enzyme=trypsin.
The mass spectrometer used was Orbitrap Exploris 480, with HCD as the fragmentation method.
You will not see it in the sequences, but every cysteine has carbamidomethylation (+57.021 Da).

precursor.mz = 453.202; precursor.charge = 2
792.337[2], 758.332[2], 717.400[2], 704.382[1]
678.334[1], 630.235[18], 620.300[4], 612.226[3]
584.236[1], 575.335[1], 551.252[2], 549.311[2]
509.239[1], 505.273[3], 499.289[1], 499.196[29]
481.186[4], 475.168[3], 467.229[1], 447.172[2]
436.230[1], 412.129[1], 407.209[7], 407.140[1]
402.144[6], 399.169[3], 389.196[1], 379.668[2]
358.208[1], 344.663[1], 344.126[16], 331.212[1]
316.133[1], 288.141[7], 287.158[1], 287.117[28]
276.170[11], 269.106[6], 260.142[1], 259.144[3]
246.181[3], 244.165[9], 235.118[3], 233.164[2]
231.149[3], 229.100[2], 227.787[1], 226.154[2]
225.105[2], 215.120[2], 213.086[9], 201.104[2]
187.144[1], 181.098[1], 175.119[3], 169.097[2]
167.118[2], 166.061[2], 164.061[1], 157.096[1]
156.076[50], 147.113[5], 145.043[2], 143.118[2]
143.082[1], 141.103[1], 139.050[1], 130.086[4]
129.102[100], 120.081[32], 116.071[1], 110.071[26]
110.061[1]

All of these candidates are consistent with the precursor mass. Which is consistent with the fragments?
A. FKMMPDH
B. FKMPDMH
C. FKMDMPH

(B)

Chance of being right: 99%
Identified fragments: 156.076 [y1]; 120.081 [imm. F]; 499.196 [y4]; 287.117 [y2]; 110.071 [imm. H]; 630.235 [y5]; 344.126 [MPD internal]; 276.170 [b2]; 213.086 [PD internal]; 407.209 [b3]; 269.106 [y2-H2O]; 402.144 [y3]; 481.186 [y4-H2O]; 475.168 [MPDM internal]; 259.144 [b2-NH3]; 612.226 [y5-H2O]; 229.100 [MP internal]; 201.104 [MP-CO internal]; 758.332 [y6]; 379.668 [y6 2+]; 389.196 [b3-H2O]; 260.142 [KM internal]